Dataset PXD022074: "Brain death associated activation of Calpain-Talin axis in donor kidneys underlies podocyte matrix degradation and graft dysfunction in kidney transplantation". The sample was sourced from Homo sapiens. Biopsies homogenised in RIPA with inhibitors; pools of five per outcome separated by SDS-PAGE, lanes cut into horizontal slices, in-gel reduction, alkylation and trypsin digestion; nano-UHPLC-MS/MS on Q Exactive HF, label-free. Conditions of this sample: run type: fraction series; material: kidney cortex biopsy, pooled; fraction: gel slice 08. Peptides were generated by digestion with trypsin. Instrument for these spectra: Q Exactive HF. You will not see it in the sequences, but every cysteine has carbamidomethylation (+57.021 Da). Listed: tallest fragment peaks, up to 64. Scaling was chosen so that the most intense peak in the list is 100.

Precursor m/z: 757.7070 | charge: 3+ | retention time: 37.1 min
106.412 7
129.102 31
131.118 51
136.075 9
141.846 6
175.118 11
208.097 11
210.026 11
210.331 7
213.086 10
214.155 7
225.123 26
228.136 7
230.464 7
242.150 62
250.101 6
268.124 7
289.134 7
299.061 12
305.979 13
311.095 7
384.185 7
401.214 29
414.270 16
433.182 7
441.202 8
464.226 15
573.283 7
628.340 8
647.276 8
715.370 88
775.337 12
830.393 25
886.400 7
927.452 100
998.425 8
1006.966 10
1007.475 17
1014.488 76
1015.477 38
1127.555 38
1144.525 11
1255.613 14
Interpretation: IQQDSGCKVQISPDSGGLPER, probability 99%
Molecular formula: C93H155N29O35S | Monoisotopic mass: 2270.0961 Da | Matched intensity: 70% | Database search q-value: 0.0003 | From protein: Far upstream element-binding protein 2 (KHSRP, Q92945) | Position in protein: 170-190 | Protein's organism: Homo sapiens
Marked peaks:
106.412 7 n/a
129.102 31 n/a
131.118 51 n/a
136.075 9 n/a
141.846 6 n/a
175.118 11 y(1)
208.097 11 n/a
210.026 11 n/a
210.331 7 n/a
213.086 10 internal PD
214.155 7 a(2)
225.123 26 b(2)-NH3
228.136 7 n/a
230.464 7 n/a
242.150 62 b(2)
250.101 6 n/a
268.124 7 n/a
289.134 7 internal CK
299.061 12 n/a
305.979 13 n/a
311.095 7 n/a
384.185 7 y(3)-NH3
401.214 29 y(3)
414.270 16 n/a
433.182 7 internal SGCK
441.202 8 n/a
464.226 15 y(9)++
573.283 7 n/a
628.340 8 y(6)
647.276 8 n/a
715.370 88 y(7)
775.337 12 n/a
830.393 25 y(8)
886.400 7 n/a
927.452 100 y(9)
998.425 8 n/a
1006.966 10 y(19)-NH3++
1007.475 17 y(19)-NH3++ isotope
1014.488 76 y(10)
1015.477 38 y(19)++
1127.555 38 y(11)
1144.525 11 b(10)
1255.613 14 y(12)